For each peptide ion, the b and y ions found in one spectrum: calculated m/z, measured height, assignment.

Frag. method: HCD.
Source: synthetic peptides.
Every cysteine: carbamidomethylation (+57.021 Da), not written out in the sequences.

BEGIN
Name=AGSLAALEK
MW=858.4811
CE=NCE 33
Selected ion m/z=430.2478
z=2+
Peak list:
pic 129.066 / 3632 = b2
pic 147.113 / 9999 = y1
pic 216.098 / 1409 = b3
pic 276.155 / 1761 = y2
pic 329.182 / 1487 = b4
pic 389.239 / 1730 = y3
pic 400.219 / 1478 = b5
pic 460.277 / 1808 = y4
pic 531.314 / 5507 = y5
pic 644.398 / 1551 = y6
pic 731.430 / 1096 = y7
pic 788.451 / 1248 = y8
END

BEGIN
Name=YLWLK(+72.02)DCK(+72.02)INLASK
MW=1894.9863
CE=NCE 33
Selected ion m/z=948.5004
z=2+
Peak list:
pic 147.113 / 4663 = y1
pic 234.145 / 7533 = y2
pic 277.155 / 8534 = b2
pic 305.182 / 5517 = y3
pic 418.266 / 3440 = y4
pic 463.234 / 9999 = b3
pic 532.309 / 9657 = y5
pic 576.318 / 2729 = b4
pic 645.393 / 5073 = y6
pic 776.434 / 1428 = b5
pic 845.509 / 1610 = y7
pic 1005.540 / 9550 = y8
END

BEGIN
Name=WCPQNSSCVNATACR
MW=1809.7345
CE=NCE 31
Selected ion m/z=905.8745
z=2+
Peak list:
pic 175.119 / 2798 = y1
pic 335.150 / 770 = y2
pic 347.117 / 5068 = b2
pic 406.187 / 1844 = y3
pic 444.170 / 415 = b3
pic 507.234 / 1804 = y4
pic 572.229 / 131 = b4
pic 578.271 / 915 = y5
pic 684.293 / 305 = y12++
pic 692.314 / 3430 = y6
pic 732.820 / 9193 = y13++
pic 773.304 / 534 = b6
pic 791.383 / 1692 = y7
pic 812.835 / 677 = y14++
pic 951.414 / 1976 = y8
pic 1038.446 / 4284 = y9
pic 1125.478 / 4624 = y10
pic 1239.521 / 5361 = y11
pic 1367.579 / 1182 = y12
pic 1464.632 / 9999 = y13
END

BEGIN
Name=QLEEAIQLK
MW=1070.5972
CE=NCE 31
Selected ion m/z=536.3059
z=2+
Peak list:
pic 147.113 / 9223 = y1
pic 242.150 / 9999 = b2
pic 251.173 / 211 = y4++
pic 260.197 / 3125 = y2
pic 371.193 / 416 = b3
pic 388.255 / 961 = y3
pic 472.277 / 1067 = y8++
pic 500.235 / 700 = b4
pic 501.340 / 2961 = y4
pic 571.272 / 916 = b5
pic 572.377 / 1444 = y5
pic 701.419 / 2563 = y6
pic 830.462 / 4758 = y7
pic 943.546 / 397 = y8
END

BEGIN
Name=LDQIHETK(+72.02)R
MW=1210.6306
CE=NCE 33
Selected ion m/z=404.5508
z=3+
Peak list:
pic 175.119 / 6533 = y1
pic 229.118 / 568 = b2
pic 357.177 / 337 = b3
pic 371.696 / 8212 = y5++
pic 375.235 / 2070 = y2
pic 428.238 / 1445 = y6++
pic 476.283 / 4194 = y3
pic 492.267 / 217 = y7++
pic 549.781 / 1717 = y8++
pic 605.325 / 8183 = y4
pic 607.320 / 273 = b5
pic 742.384 / 9999 = y5
pic 855.468 / 2837 = y6
END